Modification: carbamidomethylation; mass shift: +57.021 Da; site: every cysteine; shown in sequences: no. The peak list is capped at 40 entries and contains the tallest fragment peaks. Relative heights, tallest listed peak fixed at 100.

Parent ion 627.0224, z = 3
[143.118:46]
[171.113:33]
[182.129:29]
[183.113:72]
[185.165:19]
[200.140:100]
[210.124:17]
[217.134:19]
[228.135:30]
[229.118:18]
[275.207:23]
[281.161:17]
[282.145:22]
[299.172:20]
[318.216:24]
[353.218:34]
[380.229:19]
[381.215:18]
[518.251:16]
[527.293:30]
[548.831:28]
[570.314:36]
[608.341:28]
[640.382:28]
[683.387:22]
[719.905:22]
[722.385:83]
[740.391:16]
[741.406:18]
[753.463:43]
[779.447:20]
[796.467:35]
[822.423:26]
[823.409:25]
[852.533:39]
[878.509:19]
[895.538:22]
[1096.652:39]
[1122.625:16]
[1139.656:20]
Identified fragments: no ion series assigned
Proposed sequence: no confident match
Neutral mass: 1878.045 Da

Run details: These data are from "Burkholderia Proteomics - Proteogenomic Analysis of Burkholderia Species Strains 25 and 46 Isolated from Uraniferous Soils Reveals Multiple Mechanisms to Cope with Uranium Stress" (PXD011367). Species sampled: Burkholderia sp. H5.7(2011). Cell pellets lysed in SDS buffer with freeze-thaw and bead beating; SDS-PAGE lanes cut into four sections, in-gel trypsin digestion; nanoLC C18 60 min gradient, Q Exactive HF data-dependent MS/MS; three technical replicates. Sample details: strain: SRS-46; genome: SAMN08567954; material: cells; treatment: untreated (no uranium); dose: 0 µM uranium; time: 1 day; medium: 4 M medium with 0.04% yeast extract. The protease used was trypsin.